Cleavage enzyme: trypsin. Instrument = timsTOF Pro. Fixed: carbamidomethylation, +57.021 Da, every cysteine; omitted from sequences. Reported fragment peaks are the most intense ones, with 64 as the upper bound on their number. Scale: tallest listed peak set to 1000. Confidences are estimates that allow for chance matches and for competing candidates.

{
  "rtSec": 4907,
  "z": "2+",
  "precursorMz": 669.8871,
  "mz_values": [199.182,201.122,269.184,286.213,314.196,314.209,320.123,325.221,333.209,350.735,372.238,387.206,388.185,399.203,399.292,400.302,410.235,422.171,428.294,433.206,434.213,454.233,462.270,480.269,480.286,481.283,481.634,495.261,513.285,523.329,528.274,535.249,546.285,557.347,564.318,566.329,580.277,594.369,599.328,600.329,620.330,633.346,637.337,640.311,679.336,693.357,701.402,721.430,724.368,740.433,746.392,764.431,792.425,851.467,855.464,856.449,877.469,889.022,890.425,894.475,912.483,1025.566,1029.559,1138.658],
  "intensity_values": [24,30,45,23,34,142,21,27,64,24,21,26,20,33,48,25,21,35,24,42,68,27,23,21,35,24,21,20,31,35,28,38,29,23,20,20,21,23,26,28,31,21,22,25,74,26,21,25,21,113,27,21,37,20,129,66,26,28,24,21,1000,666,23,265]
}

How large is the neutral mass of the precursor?
Applying (m/z − 1.00728) × 2 yields 1337.760 Da.

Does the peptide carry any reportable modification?
Negative.

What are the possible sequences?
SLLIGDFLFVSK
Probability correct: 99%
Next best: nothing close

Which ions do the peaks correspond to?
  201.122 b2
  286.213 a3
  314.209 b3
  320.123 GDF internal
  333.209 y3
  433.206 IGDF internal
  462.270 y4-H2O
  480.286 y4
  513.285 y9(2+)
  599.328 b6
  740.433 y6
  855.464 y7
  894.475 y8-H2O
  912.483 y8
  1025.566 y9
  1138.658 y10

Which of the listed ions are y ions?
y3, y4, y6, y7, y8, y9 and y10.

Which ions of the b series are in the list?
b2, b3 and b6.

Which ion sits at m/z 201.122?
m/z 201.122 corresponds to b2, i.e. the first 2 residues (SL), charge 1+.

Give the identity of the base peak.
Ion: y8. m/z: 912.483. Corresponds to the last 8 residues (GDFLFVSK), charge 1+.